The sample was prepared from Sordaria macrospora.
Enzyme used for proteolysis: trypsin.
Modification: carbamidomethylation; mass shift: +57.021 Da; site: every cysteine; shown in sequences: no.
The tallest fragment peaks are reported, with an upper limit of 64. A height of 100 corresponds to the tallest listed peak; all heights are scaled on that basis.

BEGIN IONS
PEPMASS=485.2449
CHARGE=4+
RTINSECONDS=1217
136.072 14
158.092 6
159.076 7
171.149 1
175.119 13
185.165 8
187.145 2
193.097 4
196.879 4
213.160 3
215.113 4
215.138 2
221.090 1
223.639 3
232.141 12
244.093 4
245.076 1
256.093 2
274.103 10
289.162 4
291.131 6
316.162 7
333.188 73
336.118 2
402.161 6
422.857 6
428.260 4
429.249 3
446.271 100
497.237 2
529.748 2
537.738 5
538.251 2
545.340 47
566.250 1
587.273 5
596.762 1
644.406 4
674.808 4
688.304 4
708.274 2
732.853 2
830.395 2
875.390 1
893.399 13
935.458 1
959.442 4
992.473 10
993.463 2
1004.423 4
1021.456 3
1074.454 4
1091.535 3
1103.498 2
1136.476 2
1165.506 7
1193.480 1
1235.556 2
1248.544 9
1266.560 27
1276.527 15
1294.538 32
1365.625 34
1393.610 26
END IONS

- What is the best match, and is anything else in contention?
  TGDQGKKDEDGYVVITGR, 99%

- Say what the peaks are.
  158.09: y1-NH3
159.08: b2
175.12: y1
185.17: internal VI-CO
187.15: internal IT-CO
193.10: internal GY-CO
213.16: internal VI
215.11: y2-NH3
215.14: internal IT
221.09: internal GY
223.64: y4++
232.14: y2
244.09: internal DQ
245.08: internal DE
256.09: b3-H2O
274.10: b3
316.16: y3-NH3
333.19: y3
336.12: internal DGY
402.16: b4
428.26: y4-H2O
429.25: y4-NH3
446.27: y4
537.74: b10++
545.34: y5
566.25: b11++
587.27: b6
644.41: y6
688.30: b13-H2O++
830.40: b8
959.44: b9
1091.54: y10-NH3
1266.56: a12
1294.54: b12
1365.63: a13
1393.61: b13

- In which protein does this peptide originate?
  Peroxisomal-coenzyme A synthetase (SMACR_05543, A0A8S9A068), residues 377 to 394.